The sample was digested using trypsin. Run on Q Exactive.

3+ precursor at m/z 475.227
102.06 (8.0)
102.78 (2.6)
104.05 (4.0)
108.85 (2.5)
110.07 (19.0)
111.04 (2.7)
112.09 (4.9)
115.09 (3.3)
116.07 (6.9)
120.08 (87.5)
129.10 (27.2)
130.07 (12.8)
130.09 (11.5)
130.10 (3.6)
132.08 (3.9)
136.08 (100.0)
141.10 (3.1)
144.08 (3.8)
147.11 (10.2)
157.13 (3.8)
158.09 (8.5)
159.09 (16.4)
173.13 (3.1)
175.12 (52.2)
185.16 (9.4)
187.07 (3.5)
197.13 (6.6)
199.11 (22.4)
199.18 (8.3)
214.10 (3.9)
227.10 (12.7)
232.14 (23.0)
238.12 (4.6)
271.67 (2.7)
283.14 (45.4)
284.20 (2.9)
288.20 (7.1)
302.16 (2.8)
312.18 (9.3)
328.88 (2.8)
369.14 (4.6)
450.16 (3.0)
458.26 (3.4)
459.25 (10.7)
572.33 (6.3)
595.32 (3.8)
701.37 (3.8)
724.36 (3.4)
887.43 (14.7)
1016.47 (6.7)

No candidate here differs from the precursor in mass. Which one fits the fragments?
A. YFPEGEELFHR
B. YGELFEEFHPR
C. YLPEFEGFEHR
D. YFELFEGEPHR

Select A (YFPEGEELFHR). Matched b and y ions by option: 7 for A, 1 for B, 2 for C and 2 for D.

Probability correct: 0.99
Peak annotations:
102.06,imm(E)
110.07,imm(H)
112.09,imm(R-17)
120.08,imm(F)
136.08,imm(Y)
158.09,y1-17
175.12,y1
187.07,internal EG
199.11,internal PE-28
227.10,internal PE
283.14,a2
312.18,y2
459.25,y3
572.33,y4
701.37,y5
887.43,y7
1016.47,y8